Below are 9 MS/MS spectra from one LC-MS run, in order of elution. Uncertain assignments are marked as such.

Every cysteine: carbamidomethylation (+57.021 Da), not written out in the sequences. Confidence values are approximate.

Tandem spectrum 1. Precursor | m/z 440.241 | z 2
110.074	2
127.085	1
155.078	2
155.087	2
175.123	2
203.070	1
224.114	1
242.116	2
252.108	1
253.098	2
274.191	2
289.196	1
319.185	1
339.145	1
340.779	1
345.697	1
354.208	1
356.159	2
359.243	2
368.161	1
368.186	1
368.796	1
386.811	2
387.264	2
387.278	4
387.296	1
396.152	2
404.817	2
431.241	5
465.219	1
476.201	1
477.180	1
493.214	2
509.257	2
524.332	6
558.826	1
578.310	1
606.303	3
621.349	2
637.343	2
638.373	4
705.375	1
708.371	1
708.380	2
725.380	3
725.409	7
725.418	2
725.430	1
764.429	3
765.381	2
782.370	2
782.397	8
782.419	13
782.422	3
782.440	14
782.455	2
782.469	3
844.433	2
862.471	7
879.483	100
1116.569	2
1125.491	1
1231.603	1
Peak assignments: y1 (175.123), y2 (274.191), y3 (387.278), y4 (524.332), b4 (356.159), b5 (493.214), b6 (606.303), b7 (705.375), b5-NH3 (476.201), a6 (578.310), prec-H2O²⁺ (431.241), prec (879.483), imm(H) (110.074)
First choice: (ac)-ANAGHLVR [0.45] or PGTNHVVR [0.25]
The fragments do not clearly separate these candidates.

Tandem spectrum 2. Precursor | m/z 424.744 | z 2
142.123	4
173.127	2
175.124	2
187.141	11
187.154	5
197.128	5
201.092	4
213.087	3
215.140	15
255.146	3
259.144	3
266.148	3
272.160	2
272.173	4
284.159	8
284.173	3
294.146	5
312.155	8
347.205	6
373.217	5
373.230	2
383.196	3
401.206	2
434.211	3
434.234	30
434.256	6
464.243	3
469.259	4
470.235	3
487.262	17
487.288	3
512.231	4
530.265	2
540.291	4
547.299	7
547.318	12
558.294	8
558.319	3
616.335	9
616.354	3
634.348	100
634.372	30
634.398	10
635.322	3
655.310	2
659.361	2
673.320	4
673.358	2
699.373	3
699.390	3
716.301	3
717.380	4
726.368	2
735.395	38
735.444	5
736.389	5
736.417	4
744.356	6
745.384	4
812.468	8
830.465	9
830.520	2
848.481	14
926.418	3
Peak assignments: y3 (347.205), y4 (434.234), y5 (547.318), y6 (634.348), y7 (735.395), b2 (215.140), y2-NH3 (259.144), y6-H2O (616.335), y7-H2O (717.380), b2-H2O (197.128), b3-H2O (284.159), a2 (187.141), prec (848.481), LSA internal (272.160)
First choice: LTSLSATR [0.95]

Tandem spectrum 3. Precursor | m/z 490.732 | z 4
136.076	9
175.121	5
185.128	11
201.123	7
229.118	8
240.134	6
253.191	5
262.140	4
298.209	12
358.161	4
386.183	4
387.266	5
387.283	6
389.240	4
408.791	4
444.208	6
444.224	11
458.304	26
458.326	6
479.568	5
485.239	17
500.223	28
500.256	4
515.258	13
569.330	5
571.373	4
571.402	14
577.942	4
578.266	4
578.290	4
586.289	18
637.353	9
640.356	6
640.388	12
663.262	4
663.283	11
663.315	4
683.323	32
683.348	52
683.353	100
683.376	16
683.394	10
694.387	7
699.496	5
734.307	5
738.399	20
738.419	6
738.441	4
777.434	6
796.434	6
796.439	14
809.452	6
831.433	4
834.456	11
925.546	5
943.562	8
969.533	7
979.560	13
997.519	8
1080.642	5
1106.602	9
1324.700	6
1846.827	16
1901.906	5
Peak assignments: nothing assigned
First choice: no reliable match

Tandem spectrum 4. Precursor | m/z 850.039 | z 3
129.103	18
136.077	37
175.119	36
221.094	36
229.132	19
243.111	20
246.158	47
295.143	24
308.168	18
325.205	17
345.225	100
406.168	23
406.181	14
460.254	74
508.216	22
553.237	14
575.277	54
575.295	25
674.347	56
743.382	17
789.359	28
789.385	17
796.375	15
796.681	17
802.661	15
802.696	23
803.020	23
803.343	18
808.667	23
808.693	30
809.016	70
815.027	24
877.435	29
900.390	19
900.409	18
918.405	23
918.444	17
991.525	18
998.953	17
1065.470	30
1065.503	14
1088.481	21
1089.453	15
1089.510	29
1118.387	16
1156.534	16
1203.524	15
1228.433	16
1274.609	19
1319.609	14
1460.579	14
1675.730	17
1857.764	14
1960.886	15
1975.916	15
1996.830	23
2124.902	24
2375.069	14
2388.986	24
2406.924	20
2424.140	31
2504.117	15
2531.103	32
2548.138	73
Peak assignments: nothing assigned
First choice: unassigned

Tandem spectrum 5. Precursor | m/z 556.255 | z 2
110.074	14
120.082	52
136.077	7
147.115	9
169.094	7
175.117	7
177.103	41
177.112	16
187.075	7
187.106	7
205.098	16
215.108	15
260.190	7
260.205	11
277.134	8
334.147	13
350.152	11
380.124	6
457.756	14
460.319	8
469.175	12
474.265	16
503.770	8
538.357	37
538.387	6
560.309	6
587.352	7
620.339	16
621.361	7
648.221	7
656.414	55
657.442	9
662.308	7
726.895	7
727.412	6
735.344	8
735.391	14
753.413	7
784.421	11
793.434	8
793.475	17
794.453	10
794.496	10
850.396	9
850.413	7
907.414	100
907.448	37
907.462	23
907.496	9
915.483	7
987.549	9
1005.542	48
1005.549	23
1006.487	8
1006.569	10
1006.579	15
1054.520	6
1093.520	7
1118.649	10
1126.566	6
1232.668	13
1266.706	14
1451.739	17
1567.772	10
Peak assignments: y1 (147.115), y4 (460.319), y5 (620.339), y7 (850.396), y8 (907.414), b2 (205.098), a2 (177.103), imm(F) (120.082)
First choice: GFGDDCSLLK [0.65]

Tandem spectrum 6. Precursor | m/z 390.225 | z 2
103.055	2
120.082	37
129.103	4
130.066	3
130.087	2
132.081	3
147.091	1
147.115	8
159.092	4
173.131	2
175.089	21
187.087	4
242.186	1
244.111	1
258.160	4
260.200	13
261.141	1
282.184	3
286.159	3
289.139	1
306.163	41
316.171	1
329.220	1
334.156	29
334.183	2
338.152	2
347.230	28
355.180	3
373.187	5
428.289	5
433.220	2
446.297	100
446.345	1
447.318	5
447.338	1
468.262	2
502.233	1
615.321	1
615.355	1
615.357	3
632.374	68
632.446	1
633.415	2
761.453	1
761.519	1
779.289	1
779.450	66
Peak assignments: nothing assigned
First choice: no confident match

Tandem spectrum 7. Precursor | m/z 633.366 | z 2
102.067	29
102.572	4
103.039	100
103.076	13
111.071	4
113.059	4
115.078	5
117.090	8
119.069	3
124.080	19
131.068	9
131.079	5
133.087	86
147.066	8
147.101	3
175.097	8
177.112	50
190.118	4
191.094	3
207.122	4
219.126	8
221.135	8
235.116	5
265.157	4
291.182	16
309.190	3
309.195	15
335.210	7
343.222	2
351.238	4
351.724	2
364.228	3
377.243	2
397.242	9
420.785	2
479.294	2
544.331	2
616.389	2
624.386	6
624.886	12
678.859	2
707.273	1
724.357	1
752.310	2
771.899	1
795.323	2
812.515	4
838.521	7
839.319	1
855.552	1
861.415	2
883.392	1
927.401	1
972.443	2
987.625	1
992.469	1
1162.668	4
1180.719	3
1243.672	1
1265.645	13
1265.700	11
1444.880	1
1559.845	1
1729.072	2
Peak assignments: nothing assigned
First choice: unknown

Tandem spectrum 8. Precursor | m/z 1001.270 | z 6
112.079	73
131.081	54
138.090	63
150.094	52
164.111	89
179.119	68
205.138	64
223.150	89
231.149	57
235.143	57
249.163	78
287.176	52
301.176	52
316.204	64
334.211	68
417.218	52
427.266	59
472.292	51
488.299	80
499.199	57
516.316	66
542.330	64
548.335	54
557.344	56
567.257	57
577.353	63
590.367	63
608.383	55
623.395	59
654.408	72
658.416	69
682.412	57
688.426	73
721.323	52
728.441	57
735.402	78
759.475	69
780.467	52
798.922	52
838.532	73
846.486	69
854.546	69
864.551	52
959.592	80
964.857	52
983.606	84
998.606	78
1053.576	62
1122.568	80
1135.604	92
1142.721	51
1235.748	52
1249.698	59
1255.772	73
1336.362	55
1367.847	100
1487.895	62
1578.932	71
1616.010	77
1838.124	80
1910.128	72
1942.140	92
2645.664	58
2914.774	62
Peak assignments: nothing assigned
First choice: unknown

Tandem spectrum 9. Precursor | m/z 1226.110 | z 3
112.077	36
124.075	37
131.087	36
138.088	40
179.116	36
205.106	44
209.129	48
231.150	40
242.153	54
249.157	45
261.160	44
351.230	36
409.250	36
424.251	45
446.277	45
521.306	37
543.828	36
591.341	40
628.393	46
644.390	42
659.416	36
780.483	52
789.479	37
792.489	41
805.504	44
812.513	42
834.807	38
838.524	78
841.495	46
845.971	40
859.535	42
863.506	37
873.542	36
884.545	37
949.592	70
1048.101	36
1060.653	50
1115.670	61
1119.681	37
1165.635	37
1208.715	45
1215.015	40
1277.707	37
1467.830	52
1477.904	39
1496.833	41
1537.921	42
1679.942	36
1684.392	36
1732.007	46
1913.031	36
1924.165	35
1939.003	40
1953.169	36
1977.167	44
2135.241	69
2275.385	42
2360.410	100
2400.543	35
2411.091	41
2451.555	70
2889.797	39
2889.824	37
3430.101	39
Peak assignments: nothing assigned
First choice: not identified

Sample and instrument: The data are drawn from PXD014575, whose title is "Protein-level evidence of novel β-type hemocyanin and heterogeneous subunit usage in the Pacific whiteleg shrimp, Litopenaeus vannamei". This one is from Penaeus vannamei. Hemolymph hemocyanin dodecamer and hexamer fractions were separated by size-exclusion HPLC, reduced with DTT, alkylated with iodoacetic acid, digested with trypsin and cleaned on Strata-X SPE. Nano C18 LC was run on a TripleTOF 5600 in positive data-dependent acquisition mode. Sample details: material: hemolymph. Enzyme used for proteolysis: trypsin. Acquisition instrument: TripleTOF 5600.